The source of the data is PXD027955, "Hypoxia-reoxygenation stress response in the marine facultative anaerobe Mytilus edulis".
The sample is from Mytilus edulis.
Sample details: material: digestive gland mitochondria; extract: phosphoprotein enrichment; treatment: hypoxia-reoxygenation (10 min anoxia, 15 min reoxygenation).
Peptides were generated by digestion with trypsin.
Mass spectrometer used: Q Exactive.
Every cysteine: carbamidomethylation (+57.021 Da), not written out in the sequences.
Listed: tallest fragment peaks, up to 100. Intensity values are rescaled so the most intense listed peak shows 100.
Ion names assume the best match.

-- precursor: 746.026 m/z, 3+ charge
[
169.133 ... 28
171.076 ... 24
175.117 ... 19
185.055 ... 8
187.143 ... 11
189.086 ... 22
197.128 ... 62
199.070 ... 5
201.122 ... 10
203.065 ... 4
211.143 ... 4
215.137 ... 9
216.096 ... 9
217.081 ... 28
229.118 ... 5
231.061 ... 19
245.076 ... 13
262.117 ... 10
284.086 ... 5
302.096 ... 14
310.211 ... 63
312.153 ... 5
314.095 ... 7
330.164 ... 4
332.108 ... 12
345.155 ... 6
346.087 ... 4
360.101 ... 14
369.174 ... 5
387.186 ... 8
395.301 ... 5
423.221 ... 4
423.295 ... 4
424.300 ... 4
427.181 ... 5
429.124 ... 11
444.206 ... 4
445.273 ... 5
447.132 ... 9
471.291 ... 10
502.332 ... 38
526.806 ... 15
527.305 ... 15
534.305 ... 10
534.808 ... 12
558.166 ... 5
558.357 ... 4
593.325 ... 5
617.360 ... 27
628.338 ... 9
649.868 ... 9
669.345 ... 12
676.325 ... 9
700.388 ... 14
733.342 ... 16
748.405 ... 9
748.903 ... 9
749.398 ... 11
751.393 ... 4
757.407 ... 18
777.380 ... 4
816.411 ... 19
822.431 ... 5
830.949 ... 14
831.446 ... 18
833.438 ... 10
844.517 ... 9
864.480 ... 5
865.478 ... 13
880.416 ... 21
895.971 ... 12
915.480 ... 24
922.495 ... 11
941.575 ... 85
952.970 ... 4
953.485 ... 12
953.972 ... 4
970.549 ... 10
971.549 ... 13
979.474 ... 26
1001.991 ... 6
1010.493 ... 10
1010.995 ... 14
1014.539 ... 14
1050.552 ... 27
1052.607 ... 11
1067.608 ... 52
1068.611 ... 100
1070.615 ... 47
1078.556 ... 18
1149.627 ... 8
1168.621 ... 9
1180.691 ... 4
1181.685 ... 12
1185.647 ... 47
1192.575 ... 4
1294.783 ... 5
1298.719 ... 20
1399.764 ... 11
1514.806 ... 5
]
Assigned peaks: y1 +R (175.12); y4 +TIL (502.33); y5 +D (617.36); y7 +VK (844.52); y8 +P (941.58); y8 2+ (471.29); y9 +E (1070.62); y10 +D (1185.65); y10 2+ (593.33); y11 +L (1298.72); y11 2+ (649.87); y12 +T (1399.76); y12 2+ (700.39); y13 2+ +N (757.41); y14 2+ +F (830.95); y16 2+ +DE (952.97); y17 2+ +D (1010.49); b2 +TD (217.08); b3 +D (332.11); b4 +D (447.13); y9-H2O (1052.61); y9-H2O 2+ (526.81); y9-NH3 2+ (527.31); y10-NH3 (1168.62); y13-H2O 2+ (748.41); y13-NH3 2+ (748.90); y14-NH3 2+ (822.43); y17-NH3 2+ (1001.99); b2-H2O (199.07); b3-H2O (314.10); b4-H2O (429.12); b5-H2O (558.17); a2 (189.09); internal TLD-H2O (312.15); internal TLD (330.16); internal DDD (346.09); internal DDE (360.10); internal NTLD (444.21); y14 2+ M+1 (831.45); y17 2+ M+1 (1011.00)
Rank 1: TDDDEFNTLDEPVKDTILR (prob. 0.99)
PTMs: none | Calculated mass: 2235.0543 Da | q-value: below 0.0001 | Source protein: Protein YIPF (MEDL_39269, A0A8S3SXK8) | Measured neutral mass: 2235.056 Da | Residues whose order the peaks leave open: T1-D2, V13-K14, T16-L18